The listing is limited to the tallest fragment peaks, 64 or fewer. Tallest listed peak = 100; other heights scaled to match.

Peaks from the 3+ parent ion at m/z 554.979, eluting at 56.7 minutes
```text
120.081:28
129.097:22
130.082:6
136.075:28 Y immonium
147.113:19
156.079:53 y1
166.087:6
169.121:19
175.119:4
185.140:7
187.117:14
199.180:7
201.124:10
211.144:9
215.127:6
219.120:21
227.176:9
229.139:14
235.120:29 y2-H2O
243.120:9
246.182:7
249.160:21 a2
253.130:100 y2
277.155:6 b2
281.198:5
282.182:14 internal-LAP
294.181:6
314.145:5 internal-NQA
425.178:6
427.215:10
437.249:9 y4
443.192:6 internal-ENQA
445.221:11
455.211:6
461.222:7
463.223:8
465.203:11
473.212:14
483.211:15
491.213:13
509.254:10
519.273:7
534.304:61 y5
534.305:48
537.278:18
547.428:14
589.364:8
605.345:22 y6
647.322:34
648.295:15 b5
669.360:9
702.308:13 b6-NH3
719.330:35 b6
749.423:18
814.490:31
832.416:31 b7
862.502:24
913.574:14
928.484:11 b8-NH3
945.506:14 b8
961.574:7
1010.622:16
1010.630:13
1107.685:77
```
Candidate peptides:
1. YIENQALLLAPIAPH [0.99]
Modified residues: none | Elemental formula: C78H123N19O21 | Monoisotopic mass: 1661.9141 Da | Share of listed intensity explained: 41% | Backbone bonds with an ion: 10 of 14 | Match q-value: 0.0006 | Observed mass: 1661.915 Da | Peptide ends: one end was not made by the enzyme | Residues whose order the peaks leave open: Y1-I2, E3-Q5, I12-A13

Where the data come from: Cleaved with trypsin.